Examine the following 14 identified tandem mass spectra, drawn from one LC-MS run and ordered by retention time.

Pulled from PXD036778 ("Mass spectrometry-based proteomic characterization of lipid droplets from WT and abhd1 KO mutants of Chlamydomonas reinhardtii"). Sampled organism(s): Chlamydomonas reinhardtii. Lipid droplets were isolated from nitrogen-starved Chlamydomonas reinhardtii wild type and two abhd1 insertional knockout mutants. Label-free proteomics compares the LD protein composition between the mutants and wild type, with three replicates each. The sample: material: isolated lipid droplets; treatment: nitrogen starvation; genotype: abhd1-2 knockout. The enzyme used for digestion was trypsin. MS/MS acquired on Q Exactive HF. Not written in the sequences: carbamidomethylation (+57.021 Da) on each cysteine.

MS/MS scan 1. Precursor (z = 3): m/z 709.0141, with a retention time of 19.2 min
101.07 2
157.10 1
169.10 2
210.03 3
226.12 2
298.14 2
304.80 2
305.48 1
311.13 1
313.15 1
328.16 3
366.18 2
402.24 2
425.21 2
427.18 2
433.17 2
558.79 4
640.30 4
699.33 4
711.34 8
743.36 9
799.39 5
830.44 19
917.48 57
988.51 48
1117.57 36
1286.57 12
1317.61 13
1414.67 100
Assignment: SPQAQQAPAEEASGSQRPASK [90%]
Modified residues: none
Calculated mass: 2124.0196 Da
Order not fixed by the main ion series: S1-Q3, A4-Q6, A9-E10, G14-R17, P18-K21
Peak assignments: 402.24 [y4], 830.44 [y8], 917.48 [y9], 988.51 [y10], 1117.57 [y11], 1317.61 [y13], 1414.67 [y14], 743.36 [y15++], 313.15 [b3], 640.30 [b6], 711.34 [b7], 699.33 [y14-NH3++], 366.18 [b4-H2O], 157.10 [a2], 169.10 [int(AP)], 226.12 [int(PQ)], 298.14 [int(PAE)], 328.16 [int(QAQ)], 425.21 [int(PQAQ)], 101.07 [imm Q]

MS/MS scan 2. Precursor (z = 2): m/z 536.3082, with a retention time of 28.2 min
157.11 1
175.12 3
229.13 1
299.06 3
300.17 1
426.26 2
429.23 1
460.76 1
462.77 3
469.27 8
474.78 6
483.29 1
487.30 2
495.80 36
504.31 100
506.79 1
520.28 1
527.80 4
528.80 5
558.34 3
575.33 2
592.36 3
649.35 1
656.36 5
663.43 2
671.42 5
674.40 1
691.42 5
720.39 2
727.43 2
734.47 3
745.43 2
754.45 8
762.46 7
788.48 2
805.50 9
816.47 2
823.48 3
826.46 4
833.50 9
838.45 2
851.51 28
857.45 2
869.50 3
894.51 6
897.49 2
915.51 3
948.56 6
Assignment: RPM(+15.99)LAAVAAR [90%]
Modified residues: oxidation on M3
Calculated mass: 1070.6019 Da
Order not fixed by the main ion series: P2-M3, V7-A8
Peak assignments: 175.12 [y1], 487.30 [y5], 558.34 [y6], 671.42 [y7], 915.51 [y9], 656.36 [b6], 826.46 [b8], 897.49 [b9], 157.11 [y1-H2O], 229.13 [y2-NH3], 300.17 [y3-NH3], 851.51 [y9-CH4SO], 592.36 [b6-CH4SO], 691.42 [b7-CH4SO], 762.46 [b8-CH4SO], 833.50 [b9-CH4SO], 869.50 [a9], 504.31 [prec-CH4SO++], 527.80 [prec-NH3++]

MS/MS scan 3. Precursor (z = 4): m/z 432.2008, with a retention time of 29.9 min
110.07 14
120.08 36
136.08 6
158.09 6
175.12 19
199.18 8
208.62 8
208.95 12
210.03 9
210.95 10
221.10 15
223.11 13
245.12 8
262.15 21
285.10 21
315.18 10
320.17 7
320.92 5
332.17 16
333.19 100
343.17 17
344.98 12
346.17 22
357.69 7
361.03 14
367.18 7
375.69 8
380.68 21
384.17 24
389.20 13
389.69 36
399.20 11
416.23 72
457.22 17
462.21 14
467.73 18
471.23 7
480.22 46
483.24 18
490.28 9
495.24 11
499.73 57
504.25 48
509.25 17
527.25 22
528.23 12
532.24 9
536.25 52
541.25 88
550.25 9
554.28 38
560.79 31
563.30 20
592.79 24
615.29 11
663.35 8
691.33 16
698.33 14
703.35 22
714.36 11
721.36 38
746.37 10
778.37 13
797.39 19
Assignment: M(+15.99)HVVAHSYGTFM(+15.99)ASR [99%]
Modified residues: oxidation on M1 and oxidation on M12
Calculated mass: 1724.7763 Da
Order not fixed by the main ion series: M1-H2, Y8-G9
Peak assignments: 175.12 [y1], 262.15 [y2], 333.19 [y3], 480.22 [y4], 285.10 [b2], 384.17 [b3], 483.24 [b4], 554.28 [b5], 346.17 [b6++], 778.37 [b7], 389.69 [b7++], 499.73 [b9++], 550.25 [b10++], 158.09 [y1-NH3], 245.12 [y2-NH3], 315.18 [y3-H2O], 416.23 [y4-CH4SO], 462.21 [y4-H2O], 563.30 [y5-CH4SO], 721.36 [y7-CH4SO], 221.10 [b2-CH4SO], 320.17 [b3-CH4SO], 490.28 [b5-CH4SO], 380.68 [b7-H2O++], 541.25 [b10-H2O++], 110.07 [imm H], 120.08 [imm F], 136.08 [imm Y]

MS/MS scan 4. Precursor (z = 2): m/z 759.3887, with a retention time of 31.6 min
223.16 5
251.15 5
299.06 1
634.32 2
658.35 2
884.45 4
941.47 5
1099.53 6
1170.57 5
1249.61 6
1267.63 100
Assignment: HLPAGTGPESAPVER [90%]
Modified residues: none
Calculated mass: 1516.7634 Da
Order not fixed by the main ion series: H1-L2, G5-T6, P8-E9, S10-R15
Peak assignments: 658.35 [y6], 884.45 [y8], 941.47 [y9], 1099.53 [y11], 1170.57 [y12], 1267.63 [y13], 634.32 [y13++], 251.15 [b2], 1249.61 [y13-H2O], 223.16 [a2]

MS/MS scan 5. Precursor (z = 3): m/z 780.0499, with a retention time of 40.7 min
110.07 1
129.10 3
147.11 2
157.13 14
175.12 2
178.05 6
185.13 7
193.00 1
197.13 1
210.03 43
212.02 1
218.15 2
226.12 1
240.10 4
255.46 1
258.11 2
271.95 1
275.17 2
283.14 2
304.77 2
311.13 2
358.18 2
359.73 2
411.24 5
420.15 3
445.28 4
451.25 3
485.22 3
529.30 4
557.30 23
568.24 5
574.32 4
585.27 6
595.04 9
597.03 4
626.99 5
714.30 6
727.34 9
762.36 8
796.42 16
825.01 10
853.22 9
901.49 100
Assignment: AIATEEHDNKQAEPVMEQVAK [90%]
Modified residues: none
Calculated mass: 2337.1271 Da
Order not fixed by the main ion series: A1-I2, A3-E13, P14-M16, Q18-V19
Peak assignments: 147.11 [y1], 218.15 [y2], 445.28 [y4], 574.32 [y5], 901.49 [y8], 451.25 [y8++], 185.13 [b2], 129.10 [y1-H2O], 157.13 [a2], 197.13 [int(PV)], 240.10 [int(EQ-H2O)], 258.11 [int(EQ)], 585.27 [int(PVMEQ)], 110.07 [imm H]

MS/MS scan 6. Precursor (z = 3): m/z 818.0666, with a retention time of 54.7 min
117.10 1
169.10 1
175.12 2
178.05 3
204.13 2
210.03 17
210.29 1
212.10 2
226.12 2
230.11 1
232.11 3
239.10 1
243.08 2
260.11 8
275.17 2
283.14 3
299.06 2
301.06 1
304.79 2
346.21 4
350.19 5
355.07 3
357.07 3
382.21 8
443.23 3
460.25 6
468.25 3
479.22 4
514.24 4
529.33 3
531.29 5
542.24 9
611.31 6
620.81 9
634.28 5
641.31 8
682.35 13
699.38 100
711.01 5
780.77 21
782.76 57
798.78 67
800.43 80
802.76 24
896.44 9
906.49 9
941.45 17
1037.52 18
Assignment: VCPAGGVTGAAVDGPGGGTATPAANAAGK [90%]
Modified residues: only the fixed ones
Calculated mass: 2451.1812 Da
Order not fixed by the main ion series: V1-C2, P3-G6, T8-A11, V12-G14, P15-A20, P22-A23, G28-K29
Peak assignments: 204.13 [y2], 275.17 [y3], 346.21 [y4], 460.25 [y5], 531.29 [y6], 699.38 [y8], 350.19 [y8++], 800.43 [y9], 620.81 [y15++], 260.11 [b2], 542.24 [b6], 641.31 [b7], 941.45 [b11], 443.23 [y5-NH3], 682.35 [y8-NH3], 232.11 [a2], 514.24 [a6], 169.10 [int(PA)], 212.10 [int(GPG)], 226.12 [int(PAG)], 230.11 [int(TGA)], 283.14 [int(PAGG)], 382.21 [int(PAGGV)]

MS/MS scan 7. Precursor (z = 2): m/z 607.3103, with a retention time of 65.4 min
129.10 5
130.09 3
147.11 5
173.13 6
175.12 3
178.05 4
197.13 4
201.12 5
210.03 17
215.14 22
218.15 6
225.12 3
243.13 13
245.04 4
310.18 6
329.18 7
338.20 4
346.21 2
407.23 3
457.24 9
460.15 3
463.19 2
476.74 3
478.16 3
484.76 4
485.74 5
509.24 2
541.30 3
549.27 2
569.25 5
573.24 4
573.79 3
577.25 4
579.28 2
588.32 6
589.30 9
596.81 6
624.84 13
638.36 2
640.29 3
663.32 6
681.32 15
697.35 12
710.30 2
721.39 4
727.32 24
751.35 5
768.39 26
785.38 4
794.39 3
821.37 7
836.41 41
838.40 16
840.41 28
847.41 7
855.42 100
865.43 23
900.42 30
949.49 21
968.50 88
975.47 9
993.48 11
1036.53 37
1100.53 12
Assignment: LSIDM(+15.99)NTIYK [90%]
Modified residues: oxidation on M5
Calculated mass: 1212.6060 Da
Order not fixed by the main ion series: N6-I8
Peak assignments: 147.11 [y1], 310.18 [y2], 638.36 [y5], 785.38 [y6], 900.42 [y7], 1100.53 [y9], 201.12 [b2], 129.10 [y1-H2O], 130.09 [y1-NH3], 721.39 [y6-CH4SO], 836.41 [y7-CH4SO], 949.49 [y8-CH4SO], 1036.53 [y9-CH4SO], 173.13 [a2]

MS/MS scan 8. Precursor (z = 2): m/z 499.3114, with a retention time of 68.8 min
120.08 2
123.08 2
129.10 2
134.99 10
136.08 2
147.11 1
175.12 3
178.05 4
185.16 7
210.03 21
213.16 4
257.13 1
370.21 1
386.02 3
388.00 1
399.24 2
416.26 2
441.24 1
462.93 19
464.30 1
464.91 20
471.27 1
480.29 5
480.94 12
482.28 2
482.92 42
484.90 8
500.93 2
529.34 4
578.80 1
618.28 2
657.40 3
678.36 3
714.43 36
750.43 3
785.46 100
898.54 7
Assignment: VLAGGALLGAR [99%]
Modified residues: none
Calculated mass: 996.6080 Da
Order not fixed by the main ion series: G5-A6, L8-A10
Peak assignments: 175.12 [y1], 416.26 [y4], 529.34 [y5], 657.40 [y7], 714.43 [y8], 785.46 [y9], 898.54 [y10], 213.16 [b2], 399.24 [y4-NH3], 185.16 [a2], 257.13 [int(AGGA)]

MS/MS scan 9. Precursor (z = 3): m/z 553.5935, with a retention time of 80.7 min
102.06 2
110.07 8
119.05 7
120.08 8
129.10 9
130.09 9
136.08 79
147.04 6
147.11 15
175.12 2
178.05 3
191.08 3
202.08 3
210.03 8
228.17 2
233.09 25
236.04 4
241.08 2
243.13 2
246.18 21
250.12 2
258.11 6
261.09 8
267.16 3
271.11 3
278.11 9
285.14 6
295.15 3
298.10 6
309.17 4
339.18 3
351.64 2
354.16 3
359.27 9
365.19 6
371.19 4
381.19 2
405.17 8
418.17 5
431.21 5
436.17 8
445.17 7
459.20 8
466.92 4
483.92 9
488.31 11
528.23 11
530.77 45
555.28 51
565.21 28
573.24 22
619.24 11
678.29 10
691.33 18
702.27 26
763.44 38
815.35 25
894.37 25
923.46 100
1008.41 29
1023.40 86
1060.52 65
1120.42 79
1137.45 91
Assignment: YNSSFHCFQEIVK [99%]
Modified residues: only the fixed ones
Calculated mass: 1657.7559 Da
Order not fixed by the main ion series: Y1-N2, S3-F5, F8-Q9
Peak assignments: 147.11 [y1], 246.18 [y2], 359.27 [y3], 488.31 [y4], 763.44 [y6], 923.46 [y7], 1060.52 [y8], 530.77 [y8++], 691.33 [y11++], 278.11 [b2], 129.10 [y1-H2O], 130.09 [y1-NH3], 228.17 [y2-H2O], 261.09 [b2-NH3], 250.12 [a2], 371.19 [int(QEI)], 405.17 [int(FQE)], 436.17 [int(CFQ)], 445.17 [int(FHC)], 459.20 [int(SSFH)], 565.21 [int(CFQE)], 102.06 [imm E], 110.07 [imm H], 120.08 [imm F], 136.08 [imm Y]

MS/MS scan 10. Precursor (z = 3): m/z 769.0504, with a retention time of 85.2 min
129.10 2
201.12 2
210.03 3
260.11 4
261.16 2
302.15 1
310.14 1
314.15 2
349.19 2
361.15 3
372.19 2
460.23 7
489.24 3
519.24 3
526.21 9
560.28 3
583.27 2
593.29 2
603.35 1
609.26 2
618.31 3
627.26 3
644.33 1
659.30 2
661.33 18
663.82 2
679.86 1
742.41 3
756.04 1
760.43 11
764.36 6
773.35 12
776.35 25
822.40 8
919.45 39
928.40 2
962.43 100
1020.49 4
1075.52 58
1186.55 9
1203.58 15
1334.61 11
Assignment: VKVSFAQPPDTDTPGFVEENK [90%]
Modified residues: none
Calculated mass: 2304.1274 Da
Order not fixed by the main ion series: V1-Q7, P8-D12, G15-F16, N20-K21
Peak assignments: 261.16 [y2], 519.24 [y4], 618.31 [y5], 822.40 [y7], 919.45 [y8], 460.23 [y8++], 1020.49 [y9], 773.35 [y14++], 760.43 [b7], 129.10 [y1-H2O], 372.19 [y3-H2O], 764.36 [y14-H2O++], 742.41 [b7-H2O], 302.15 [int(PGF)], 310.14 [int(PPD)], 526.21 [int(PPDTD)], 627.26 [int(PPDTDT)]

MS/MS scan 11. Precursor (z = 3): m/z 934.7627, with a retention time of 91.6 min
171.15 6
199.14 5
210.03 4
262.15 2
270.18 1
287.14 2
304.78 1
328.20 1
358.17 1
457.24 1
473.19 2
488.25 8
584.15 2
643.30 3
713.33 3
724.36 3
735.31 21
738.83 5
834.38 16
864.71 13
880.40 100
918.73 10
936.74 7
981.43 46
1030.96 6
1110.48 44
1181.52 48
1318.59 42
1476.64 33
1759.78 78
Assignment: VVADTGQAVSDPWGTHAEFVSCPESR [99%]
Modified residues: only the fixed ones
Calculated mass: 2801.2715 Da
Order not fixed by the main ion series: D4-A8, V9-D11, P12-W13, G14-T15, S21-C22, P23-E24, S25-R26
Peak assignments: 262.15 [y2], 488.25 [y4], 735.31 [y6], 834.38 [y7], 981.43 [y8], 1110.48 [y9], 1181.52 [y10], 1318.59 [y11], 1476.64 [y13], 738.83 [y13++], 1759.78 [y15], 880.40 [y15++], 1030.96 [y18++], 199.14 [b2], 270.18 [b3], 724.36 [b8-H2O], 171.15 [a2], 287.14 [int(TGQ)], 358.17 [int(TGQA)]

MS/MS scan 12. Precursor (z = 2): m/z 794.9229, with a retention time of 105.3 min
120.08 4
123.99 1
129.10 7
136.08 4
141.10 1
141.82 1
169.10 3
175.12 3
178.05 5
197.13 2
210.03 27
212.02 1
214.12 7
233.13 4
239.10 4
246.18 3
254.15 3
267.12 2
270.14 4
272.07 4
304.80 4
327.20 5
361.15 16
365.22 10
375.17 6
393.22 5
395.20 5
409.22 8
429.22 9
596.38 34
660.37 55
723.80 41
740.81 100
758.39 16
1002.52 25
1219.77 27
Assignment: VNM(+15.99)ILDNLPVAM(+15.99)VK [90%]
Modified residues: oxidation on M3 and oxidation on M12
Calculated mass: 1587.8364 Da
Order not fixed by the main ion series: V1-N2, D6-L8, P9-A11, V13-K14
Peak assignments: 246.18 [y2], 393.22 [y3], 660.37 [y6], 1002.52 [y9], 214.12 [b2], 361.15 [b3], 129.10 [y1-H2O], 596.38 [y6-CH4SO], 375.17 [int(NM(+15.99)I)]

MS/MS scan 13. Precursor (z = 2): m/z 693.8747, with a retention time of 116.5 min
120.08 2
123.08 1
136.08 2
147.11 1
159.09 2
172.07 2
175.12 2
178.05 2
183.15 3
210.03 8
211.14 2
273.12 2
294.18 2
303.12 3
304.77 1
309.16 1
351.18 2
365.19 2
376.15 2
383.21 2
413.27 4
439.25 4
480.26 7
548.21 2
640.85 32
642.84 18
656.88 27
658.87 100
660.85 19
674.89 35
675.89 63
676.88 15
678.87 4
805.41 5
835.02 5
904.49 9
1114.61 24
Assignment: NGTPIVEPVWFK [90%]
Modified residues: none
Calculated mass: 1385.7343 Da
Order not fixed by the main ion series: N1-G2, P4-I5, V6-V9
Peak assignments: 147.11 [y1], 294.18 [y2], 480.26 [y3], 904.49 [y7], 172.07 [b2], 273.12 [b3], 120.08 [imm F]

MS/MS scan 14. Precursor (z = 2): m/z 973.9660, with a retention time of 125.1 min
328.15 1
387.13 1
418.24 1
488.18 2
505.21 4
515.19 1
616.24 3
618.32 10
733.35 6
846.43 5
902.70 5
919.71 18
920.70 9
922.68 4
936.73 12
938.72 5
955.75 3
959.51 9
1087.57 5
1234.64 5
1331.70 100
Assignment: TPECQPFQLLDAEVSGR [99%]
Modified residues: only the fixed ones
Calculated mass: 1945.9204 Da
Order not fixed by the main ion series: T1-E3, A12-E13, V14-R17
Peak assignments: 418.24 [y4], 618.32 [y6], 733.35 [y7], 846.43 [y8], 959.51 [y9], 1087.57 [y10], 1234.64 [y11], 1331.70 [y12], 328.15 [b3], 488.18 [b4], 616.24 [b5], 387.13 [int(PEC)], 515.19 [int(PECQ)]